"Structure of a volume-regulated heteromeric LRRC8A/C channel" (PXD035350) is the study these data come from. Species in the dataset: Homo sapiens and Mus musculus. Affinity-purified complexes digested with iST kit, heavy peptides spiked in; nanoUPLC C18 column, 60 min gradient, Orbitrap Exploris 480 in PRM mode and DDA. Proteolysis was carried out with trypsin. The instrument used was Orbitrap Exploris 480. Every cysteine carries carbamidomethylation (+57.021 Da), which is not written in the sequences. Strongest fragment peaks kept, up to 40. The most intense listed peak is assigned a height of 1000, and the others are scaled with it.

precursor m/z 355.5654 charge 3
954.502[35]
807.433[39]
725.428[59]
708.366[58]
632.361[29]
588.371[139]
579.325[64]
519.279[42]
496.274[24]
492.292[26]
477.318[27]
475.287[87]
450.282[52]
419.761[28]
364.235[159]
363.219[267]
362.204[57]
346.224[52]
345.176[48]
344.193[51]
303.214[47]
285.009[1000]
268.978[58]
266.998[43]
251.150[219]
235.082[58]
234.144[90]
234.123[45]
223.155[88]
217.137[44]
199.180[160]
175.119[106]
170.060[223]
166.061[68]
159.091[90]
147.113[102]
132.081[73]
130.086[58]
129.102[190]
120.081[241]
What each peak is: y1 +K 147.113; y2 +S 234.144; y3 +Q 362.204; y4 +I 475.287; y5 +L 588.371; y6 +H 725.428; y6++ 363.219; y7++ +L 419.761; b4 477.318; y1-H2O 129.102; y1-NH3 130.086; y3-H2O 344.193; y3-NH3 345.176; a2 199.180; internal LLH 364.235; internal HLIQ 492.292
Peptide matches:
1. LLLHLIQSK (confidence 99%)
PTMs: none
Chemical formula: C50H89N13O12
Intensity explained: 36%
Bonds covered: 7 of 8
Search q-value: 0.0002
Source protein: BLOC-2 complex member HPS5 (HPS5, Q9UPZ3)
Position in protein: 1031-1039
Order not fixed by the main ion series: none